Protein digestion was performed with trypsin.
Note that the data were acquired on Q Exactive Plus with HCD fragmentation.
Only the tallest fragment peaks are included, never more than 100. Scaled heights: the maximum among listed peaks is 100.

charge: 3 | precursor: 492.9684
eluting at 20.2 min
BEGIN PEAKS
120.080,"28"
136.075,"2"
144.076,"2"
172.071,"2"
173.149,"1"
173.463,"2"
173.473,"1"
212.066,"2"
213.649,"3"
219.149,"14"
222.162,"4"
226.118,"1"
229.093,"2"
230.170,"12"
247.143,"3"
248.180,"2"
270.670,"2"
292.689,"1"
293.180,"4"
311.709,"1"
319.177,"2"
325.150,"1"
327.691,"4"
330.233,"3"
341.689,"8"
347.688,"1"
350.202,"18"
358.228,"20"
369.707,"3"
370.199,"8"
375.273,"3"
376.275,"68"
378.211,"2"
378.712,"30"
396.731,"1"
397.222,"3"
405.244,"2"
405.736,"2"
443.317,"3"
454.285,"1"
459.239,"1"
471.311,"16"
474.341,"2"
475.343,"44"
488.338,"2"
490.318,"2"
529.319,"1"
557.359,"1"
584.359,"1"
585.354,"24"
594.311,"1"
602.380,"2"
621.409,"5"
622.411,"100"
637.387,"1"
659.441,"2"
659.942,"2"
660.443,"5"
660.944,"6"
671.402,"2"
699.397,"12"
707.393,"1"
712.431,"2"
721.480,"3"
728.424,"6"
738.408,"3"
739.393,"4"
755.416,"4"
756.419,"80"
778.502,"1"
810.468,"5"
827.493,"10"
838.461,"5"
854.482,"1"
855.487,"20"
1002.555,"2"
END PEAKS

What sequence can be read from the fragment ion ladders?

The precursor's neutral mass is 1475.883 Da, given m/z 492.9684 and charge 3+.

Series: y; read from: C-terminus; start: water plus a proton (19.018):
y1 376.275: +357.257 = K(+229.16)
y2 475.343: +99.068 = V
y3 622.411: +147.068 = F
y4 721.480: +99.069 = V
y5 778.502: +57.022 = G
What remains between the final y ion and the whole peptide (MH+)? 698.39 = a gap of unknown composition

Beginning at a proton (1.007), read the b ions from the N-terminus:
b1 358.228: +357.221 = Q with the terminal +229.16
b2 471.311: +113.083 = L/I
b3 585.354: +114.043 = N
b4 699.397: +114.043 = N
b5 756.419: +57.022 = G
b6 855.487: +99.068 = V
b7 1002.555: +147.068 = F
The gap from the last b ion to the whole peptide (MH+, less water) is 456.33, which corresponds to a gap that fits K(+229.16) + V (order open)

The peptide (+229.16)-QINNGVFVK(+229.16) is the match, with a theoretical mass of 1475.887 Da. Telling L from I takes more than these masses.

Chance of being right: 99%
Ions assigned: y(1) 376.28 | y(2) 475.34 | y(3) 622.41 | y(3) 2+ 311.71 | y(4) 721.48 | y(5) 778.50 | b(1) 358.23 | b(2) 471.31 | b(3) 585.35 | b(4) 699.40 | b(5) 756.42 | b(6) 855.49 | b(7) 1002.56 | b(2)-NH3 454.29 | b(5)-H2O 738.41 | b(5)-NH3 739.39 | b(6)-NH3 838.46 | a(1) 330.23 | a(2) 443.32 | a(3) 557.36 | a(4) 671.40 | a(5) 728.42 | a(6) 827.49 | NG-CO internal 144.08 | NG internal 172.07 | VF-CO internal 219.15 | NN internal 229.09 | VF internal 247.14 | immonium F 120.08 | whole tag 230.17